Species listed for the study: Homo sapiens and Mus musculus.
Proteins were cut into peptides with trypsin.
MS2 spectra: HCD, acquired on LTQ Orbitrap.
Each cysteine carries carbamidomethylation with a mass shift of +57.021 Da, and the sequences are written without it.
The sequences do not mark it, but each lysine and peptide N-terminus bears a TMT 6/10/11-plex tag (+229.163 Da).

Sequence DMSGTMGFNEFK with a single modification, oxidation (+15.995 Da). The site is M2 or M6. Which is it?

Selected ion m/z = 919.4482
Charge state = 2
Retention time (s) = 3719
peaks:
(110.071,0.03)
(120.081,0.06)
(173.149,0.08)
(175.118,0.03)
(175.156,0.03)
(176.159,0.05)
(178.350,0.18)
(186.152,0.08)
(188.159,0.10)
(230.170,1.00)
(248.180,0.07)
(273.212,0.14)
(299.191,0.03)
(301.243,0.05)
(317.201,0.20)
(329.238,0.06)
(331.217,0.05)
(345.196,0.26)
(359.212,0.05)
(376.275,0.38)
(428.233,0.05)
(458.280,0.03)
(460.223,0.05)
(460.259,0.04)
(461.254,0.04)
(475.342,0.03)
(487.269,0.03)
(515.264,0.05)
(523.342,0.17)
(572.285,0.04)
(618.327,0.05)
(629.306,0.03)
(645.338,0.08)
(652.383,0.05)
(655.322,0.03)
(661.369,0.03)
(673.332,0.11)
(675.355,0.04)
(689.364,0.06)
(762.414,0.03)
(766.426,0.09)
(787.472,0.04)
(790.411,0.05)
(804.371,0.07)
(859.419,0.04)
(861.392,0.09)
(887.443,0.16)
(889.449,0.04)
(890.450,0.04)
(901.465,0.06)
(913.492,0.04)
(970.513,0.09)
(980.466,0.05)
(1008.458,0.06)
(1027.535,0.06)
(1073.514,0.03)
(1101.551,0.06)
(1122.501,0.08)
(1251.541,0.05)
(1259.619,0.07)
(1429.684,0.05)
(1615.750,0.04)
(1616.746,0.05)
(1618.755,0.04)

Judged by y7 at 1101.551 and y9 at 1259.619, the fit is to M2 and not to M6. It is on M2, making the peptide DM(ox)SGTMGFNEFK.

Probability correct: 98%
Peak assignments: 376.28 [y1], 523.34 [y2], 652.38 [y3], 766.43 [y4], 913.49 [y5], 970.51 [y6], 1101.55 [y7], 1259.62 [y9], 345.20 [b1], 1429.68 [y11-CH4SO], 428.23 [b2-CH4SO], 515.26 [b3-CH4SO], 572.29 [b4-CH4SO], 673.33 [b5-CH4SO], 804.37 [b6-CH4SO], 861.39 [b7-CH4SO], 1008.46 [b8-CH4SO], 1122.50 [b9-CH4SO], 1251.54 [b10-CH4SO], 317.20 [a1], 887.44 [p-CH4SO^2], 120.08 [imm(F)], 230.17 [tag ion]